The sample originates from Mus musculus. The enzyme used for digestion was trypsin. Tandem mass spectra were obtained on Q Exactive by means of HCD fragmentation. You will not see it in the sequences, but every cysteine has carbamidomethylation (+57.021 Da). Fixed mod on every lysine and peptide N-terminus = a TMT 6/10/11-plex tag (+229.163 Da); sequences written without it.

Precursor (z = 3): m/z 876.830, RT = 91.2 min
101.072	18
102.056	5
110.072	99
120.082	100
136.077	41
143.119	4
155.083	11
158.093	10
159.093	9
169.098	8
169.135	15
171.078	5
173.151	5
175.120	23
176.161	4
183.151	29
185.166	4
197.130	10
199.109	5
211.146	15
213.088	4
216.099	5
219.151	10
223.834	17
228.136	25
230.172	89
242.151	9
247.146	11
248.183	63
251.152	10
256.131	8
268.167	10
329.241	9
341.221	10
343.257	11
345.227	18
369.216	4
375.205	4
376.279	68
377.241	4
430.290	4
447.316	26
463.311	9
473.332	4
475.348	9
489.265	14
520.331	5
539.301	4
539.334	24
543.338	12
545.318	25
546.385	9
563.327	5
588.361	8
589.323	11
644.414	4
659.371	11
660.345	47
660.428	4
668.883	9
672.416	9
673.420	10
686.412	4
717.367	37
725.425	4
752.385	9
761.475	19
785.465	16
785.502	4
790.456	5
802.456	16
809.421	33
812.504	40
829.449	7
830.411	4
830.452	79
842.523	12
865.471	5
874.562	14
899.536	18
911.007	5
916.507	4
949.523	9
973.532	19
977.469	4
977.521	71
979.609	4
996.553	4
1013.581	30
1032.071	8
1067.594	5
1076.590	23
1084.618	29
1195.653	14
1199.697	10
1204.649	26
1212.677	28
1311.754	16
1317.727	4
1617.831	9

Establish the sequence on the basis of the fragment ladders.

The neutral mass of the precursor (m/z 876.830, 3+) is 2627.468 Da.

y series, read from the C-terminus, beginning at water plus a proton (19.018):
y1 175.120: +156.102 = R
y3 345.227: +170.107 = possibly A + V, or G + L/I
y(n) 644.414: +299.187 = residues left unassigned
y(n) 812.504: +168.090 = possibly A + P
y(n) 899.536: +87.032 = S
y(n) 1013.581: +114.045 = N
y(n) 1084.618: +71.037 = A
y(n) 1212.677: +128.059 = Q
y(n) 1311.754: +99.077 = V
Mass difference, last y ion to MH+: 1316.72 = residues left unassigned

From the N-terminus, the b series, with one proton (1.007) as its origin:
b2 430.290: +429.283 = possibly L/I + S, or T + V, after taking off the terminal +229.16
b3 545.318: +115.028 = D
b4 660.345: +115.027 = a mass that would fit D
b5 717.367: +57.022 = G
b6 830.452: +113.085 = L/I
b7 977.521: +147.069 = F
b8 1076.590: +99.069 = V
b9 1204.649: +128.059 = Q
b10 1317.727: +113.078 = L/I

These steps get as far as [429.283 Da]D[115.027 Da]GLFVQLVQANS[168.090 Da][299.187 Da][170.107 Da]R, leaving the gaps open. L is written for L/I.

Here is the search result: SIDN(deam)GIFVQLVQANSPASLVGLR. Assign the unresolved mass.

- (tmt)-SI: calculated 429.279, observed 429.283
- N(deam): calculated 115.027, observed 115.027
- PA: calculated 168.090, observed 168.090
- SLV: calculated 299.185, observed 299.187
- GL: calculated 170.106, observed 170.107
The peptide's calculated mass is 2627.449 Da.

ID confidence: 98%
Assignments:
mz,ion
175.120,y1
345.227,y3
644.414,y6
812.504,y8
899.536,y9
1013.581,y10
1084.618,y11
1212.677,y12
1311.754,y13
430.290,b2
545.318,b3
660.345,b4
717.367,b5
830.452,b6
977.521,b7
1076.590,b8
1204.649,b9
1317.727,b10
158.093,y1-NH3
996.553,y10-NH3
1067.594,y11-NH3
1195.653,y12-NH3
802.456,a6
949.523,a7
256.131,internal SPA
341.221,internal VQL
369.216,internal PASL
375.205,internal FVQ
101.072,imm(Q)
120.082,imm(F)
230.172,tag ion